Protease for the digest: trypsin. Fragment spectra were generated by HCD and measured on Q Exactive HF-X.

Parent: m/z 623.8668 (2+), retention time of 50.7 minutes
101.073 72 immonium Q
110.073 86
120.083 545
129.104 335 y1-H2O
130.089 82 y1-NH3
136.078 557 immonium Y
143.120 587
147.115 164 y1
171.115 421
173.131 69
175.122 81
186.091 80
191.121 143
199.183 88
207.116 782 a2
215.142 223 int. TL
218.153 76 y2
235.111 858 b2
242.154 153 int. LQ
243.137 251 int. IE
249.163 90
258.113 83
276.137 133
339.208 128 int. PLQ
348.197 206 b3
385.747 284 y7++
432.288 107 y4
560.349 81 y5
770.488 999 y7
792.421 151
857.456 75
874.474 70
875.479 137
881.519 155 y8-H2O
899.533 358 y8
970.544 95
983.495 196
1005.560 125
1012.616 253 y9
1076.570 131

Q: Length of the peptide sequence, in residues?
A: It contains 11 residues.

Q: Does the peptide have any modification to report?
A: No reportable modification.

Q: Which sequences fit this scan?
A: AYIEPLQTLAK - 0.99